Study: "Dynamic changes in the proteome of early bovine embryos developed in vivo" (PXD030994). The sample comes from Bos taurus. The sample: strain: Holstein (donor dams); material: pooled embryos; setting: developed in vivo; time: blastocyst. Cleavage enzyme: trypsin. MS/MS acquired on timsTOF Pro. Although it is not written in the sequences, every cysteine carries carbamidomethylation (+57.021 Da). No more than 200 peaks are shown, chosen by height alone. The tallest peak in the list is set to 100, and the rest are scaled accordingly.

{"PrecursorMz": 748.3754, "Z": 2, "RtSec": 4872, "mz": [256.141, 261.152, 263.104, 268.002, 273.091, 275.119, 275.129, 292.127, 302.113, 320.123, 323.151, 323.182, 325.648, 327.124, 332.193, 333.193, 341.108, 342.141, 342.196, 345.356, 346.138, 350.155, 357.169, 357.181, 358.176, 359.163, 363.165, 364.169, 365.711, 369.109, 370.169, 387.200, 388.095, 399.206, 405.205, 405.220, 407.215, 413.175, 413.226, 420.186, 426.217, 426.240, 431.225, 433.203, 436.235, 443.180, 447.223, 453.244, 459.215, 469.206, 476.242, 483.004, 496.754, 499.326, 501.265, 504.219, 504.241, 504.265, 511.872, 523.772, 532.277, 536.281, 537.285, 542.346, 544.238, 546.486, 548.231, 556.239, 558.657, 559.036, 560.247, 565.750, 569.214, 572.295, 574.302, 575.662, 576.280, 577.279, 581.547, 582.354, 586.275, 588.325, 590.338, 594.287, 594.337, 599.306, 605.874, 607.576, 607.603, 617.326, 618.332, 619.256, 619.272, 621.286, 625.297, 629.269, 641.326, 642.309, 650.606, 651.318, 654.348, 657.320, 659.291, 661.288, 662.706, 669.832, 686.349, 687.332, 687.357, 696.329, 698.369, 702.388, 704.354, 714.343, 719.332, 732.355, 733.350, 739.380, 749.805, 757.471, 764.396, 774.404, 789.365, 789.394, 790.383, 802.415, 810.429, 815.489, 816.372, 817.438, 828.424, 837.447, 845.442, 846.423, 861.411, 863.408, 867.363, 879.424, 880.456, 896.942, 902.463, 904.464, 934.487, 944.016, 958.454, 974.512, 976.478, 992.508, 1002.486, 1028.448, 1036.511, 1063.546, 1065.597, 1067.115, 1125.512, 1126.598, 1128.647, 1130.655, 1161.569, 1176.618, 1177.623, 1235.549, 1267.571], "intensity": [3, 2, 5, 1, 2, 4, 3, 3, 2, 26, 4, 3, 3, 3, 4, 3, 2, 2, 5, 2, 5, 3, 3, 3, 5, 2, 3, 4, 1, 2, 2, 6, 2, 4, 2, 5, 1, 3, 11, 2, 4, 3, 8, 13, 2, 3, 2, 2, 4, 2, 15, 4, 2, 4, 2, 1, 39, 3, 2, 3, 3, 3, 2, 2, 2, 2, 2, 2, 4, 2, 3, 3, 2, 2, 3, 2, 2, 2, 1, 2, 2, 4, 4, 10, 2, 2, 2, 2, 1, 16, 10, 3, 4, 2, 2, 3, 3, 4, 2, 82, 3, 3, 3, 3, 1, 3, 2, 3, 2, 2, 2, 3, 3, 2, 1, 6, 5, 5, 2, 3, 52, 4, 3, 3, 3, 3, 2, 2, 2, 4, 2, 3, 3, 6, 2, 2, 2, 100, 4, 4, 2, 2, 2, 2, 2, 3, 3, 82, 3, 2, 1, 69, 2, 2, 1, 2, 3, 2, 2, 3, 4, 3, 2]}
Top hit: GDFLALDLGGTNFR
Confidence: 0.99
Could also be: none close
PTMs: none
Calculated mass: 1494.7467 Da
Error: -7.0 ppm
Intensity explained: 61%
Residues whose order the peaks leave open: G1-F3, G10-T11, N12-R14
What each peak is: y8 at 879.424 | y6 at 651.318 | y9 at 992.508 | y10 at 1063.546 | y7 at 764.396 | b5 at 504.241 | b3 at 320.123 | b6 at 617.326 | b4 at 433.203 | y5 at 594.287 | b6 13C at 618.332 | b7 at 732.355 | parent-H2O++ at 739.380 | y11 13C at 1177.623 | a8 at 817.438 | int(FLA) at 332.193 | int(TNF) at 363.165 | y11 at 1176.618 | b8 at 845.442 | y10++ at 532.277 | y10-NH3++ at 523.772 | a3 at 292.127 | a7 at 704.354 | y9-H2O at 974.512 | y9++ at 496.754 | y3 at 436.235 | b3-H2O at 302.113 | y5-H2O at 576.280 | int(GTNF) at 420.186 | b6-H2O at 599.306 | y8-H2O at 861.411 | int(DFLA) at 447.223 | b7-H2O at 714.343 | b9 at 902.463